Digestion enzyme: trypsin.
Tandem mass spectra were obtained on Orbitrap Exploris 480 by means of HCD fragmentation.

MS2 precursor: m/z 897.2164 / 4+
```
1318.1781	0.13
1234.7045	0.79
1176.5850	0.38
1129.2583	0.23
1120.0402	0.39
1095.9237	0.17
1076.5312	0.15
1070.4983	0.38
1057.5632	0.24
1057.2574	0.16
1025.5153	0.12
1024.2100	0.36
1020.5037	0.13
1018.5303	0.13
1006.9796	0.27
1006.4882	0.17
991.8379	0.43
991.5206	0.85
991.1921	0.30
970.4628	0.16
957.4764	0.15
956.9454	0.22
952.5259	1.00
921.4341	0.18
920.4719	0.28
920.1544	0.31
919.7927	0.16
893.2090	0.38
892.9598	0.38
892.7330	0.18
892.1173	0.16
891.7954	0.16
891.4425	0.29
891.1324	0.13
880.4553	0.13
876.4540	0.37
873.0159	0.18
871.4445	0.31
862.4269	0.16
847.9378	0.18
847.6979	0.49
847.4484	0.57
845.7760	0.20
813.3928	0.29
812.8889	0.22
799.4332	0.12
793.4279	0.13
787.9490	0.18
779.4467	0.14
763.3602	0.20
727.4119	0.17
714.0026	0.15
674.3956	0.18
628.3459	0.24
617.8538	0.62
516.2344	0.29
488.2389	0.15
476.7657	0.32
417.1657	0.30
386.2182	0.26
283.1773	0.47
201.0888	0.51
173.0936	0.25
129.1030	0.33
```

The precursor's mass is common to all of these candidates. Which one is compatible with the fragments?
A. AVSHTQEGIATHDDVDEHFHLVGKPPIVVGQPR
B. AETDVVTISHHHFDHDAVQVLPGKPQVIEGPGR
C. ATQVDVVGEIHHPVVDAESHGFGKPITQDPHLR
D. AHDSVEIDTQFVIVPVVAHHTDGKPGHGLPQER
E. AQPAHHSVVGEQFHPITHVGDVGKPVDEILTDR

B, which is AETDVVTISHHHFDHDAVQVLPGKPQVIEGPGR.

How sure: confident
Fragment matches:
173.0936	a2
201.0888	b2
283.1773	internal PGK
386.2182	y4
417.1657	b4
476.7657	y9^2
488.2389	a5
516.2344	b5
617.8538	y12^2
628.3459	y6
674.3956	y13^2
714.0026	b19^3
727.4119	y7
779.4467	y15-NH3^2
787.9490	y15^2
799.4332	y22^3
873.0159	y17^2
892.9598	precursor-NH3^4
893.2090	precursor-NH3^4 M+1
921.4341	b16^2
952.5259	y9
956.9454	b17^2
991.1921	y27^3
991.5206	y27^3 M+1
1006.4882	b18^2
1024.2100	y28^3
1070.4983	b19^2
1120.0402	b20^2
1129.2583	y31^3
1176.5850	b21^2
1234.7045	y12